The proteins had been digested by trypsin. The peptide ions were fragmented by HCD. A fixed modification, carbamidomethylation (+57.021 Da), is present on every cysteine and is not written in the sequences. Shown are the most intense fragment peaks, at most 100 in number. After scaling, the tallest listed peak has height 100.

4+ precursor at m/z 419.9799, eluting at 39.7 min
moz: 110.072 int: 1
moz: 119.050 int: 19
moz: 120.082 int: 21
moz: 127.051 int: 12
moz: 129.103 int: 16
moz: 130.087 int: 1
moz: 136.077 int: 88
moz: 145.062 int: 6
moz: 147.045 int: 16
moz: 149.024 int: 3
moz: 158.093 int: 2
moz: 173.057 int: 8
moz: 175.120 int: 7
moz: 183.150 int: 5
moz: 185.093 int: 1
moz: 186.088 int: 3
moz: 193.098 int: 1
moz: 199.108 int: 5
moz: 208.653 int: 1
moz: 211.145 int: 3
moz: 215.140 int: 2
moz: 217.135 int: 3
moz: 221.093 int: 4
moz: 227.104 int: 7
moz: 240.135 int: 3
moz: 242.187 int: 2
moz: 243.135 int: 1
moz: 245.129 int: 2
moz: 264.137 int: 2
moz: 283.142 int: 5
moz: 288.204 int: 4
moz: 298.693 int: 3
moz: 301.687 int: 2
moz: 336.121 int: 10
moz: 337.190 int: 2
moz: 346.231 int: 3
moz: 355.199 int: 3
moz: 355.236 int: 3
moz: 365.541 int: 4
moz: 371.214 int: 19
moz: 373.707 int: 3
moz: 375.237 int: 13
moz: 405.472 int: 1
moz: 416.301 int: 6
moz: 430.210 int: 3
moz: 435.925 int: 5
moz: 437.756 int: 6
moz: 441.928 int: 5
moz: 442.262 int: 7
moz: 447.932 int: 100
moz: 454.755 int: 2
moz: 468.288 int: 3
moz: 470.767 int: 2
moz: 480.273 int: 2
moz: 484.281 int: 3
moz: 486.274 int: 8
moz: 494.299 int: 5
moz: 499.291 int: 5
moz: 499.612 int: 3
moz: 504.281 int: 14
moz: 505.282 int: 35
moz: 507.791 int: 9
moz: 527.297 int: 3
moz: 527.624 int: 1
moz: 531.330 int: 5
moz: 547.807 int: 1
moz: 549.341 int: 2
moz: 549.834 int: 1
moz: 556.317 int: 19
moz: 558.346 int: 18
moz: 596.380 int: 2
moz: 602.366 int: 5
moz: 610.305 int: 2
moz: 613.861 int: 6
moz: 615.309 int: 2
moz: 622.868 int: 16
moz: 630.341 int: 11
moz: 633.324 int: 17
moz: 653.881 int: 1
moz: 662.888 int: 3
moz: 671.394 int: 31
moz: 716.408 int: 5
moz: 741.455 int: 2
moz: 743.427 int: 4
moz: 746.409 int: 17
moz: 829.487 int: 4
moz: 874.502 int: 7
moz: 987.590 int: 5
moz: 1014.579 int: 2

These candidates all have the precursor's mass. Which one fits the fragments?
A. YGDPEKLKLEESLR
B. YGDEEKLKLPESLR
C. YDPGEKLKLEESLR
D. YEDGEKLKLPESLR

A, sequence YGDPEKLKLEESLR. Match counts for b and y ions: 19 for A, 10 for B, 14 for C and 5 for D.

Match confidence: 99%
Identified fragments:
- 136.077: immonium Y
- 145.062: GD-28 internal
- 158.093: y1-17
- 173.057: GD internal
- 175.120: y1
- 193.098: a2
- 199.108: PE-28 internal
- 215.140: LE-28 internal
- 221.093: b2
- 227.104: PE internal
- 242.187: KL internal
- 243.135: LE internal
- 288.204: y2
- 336.121: b3
- 337.190: PEK-18 internal
- 355.199: PEK internal
- 373.707: y6^2+
- 375.237: y3
- 437.756: y7^2+
- 447.932: y11^3+
- 486.274: y12^3+
- 494.299: y8^2+
- 504.281: y4
- 505.282: y13^3+
- 549.341: y9-18^2+
- 549.834: y9-17^2+
- 558.346: y9^2+
- 596.380: PEKLK internal
- 613.861: y10-18^2+
- 615.309: y5-18
- 622.868: y10^2+
- 633.324: y5
- 671.394: y11^2+
- 746.409: y6
- 874.502: y7
- 987.590: y8